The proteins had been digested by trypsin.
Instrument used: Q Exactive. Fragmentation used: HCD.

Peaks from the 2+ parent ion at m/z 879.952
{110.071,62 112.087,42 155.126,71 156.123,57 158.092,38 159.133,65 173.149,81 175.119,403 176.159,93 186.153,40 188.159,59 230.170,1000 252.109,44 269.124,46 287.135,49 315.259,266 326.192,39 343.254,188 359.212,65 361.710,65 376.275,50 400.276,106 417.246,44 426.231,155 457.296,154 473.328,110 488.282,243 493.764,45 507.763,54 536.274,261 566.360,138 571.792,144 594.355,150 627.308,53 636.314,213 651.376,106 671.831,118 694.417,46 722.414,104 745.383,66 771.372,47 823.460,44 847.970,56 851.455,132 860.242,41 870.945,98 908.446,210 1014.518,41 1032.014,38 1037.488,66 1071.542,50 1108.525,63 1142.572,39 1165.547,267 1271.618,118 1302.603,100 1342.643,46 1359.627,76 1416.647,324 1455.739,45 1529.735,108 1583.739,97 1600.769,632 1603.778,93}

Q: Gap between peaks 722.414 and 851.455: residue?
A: With a residue mass of 129.043, glutamate (E) matches the gap of 129.041.

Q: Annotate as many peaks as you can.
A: 175.119 = y1+ +R | 417.246 = y3+ +LE | 488.282 = y4+ +A | 745.383 = y7+ +GAE | 908.446 = y8+ +Y | 1037.488 = y9+ +E | 1108.525 = y10+ +A | 651.376 = b5+ | 722.414 = b6+ +A | 851.455 = b7+ +E | 426.231 = b7++ | 1014.518 = b8+ +Y | 507.763 = b8++ | 1071.542 = b9+ +G | 536.274 = b9++ | 1142.572 = b10+ +A | 571.792 = b10++ | 1271.618 = b11+ +E | 636.314 = b11++ | 671.831 = b12++ +A | 1455.739 = b13+ +L | 158.092 = y1-NH3+ | 287.135 = y2-NH3+ | 627.308 = b11-H2O++ | 694.417 = a6+ | 823.460 = a7+ | 870.945 = precursor-H2O++ | 252.109 = int. GGH | 110.071 = imm(H) | 112.087 = imm(R-NH3) | 230.170 = cleaved tag

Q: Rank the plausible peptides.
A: [TMT6plex]-VGGHAAEYGAEALER (secure)

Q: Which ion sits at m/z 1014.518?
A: It is b8+ at m/z 1014.518: the first 8 residues (VGGHAAEY), charge 1+.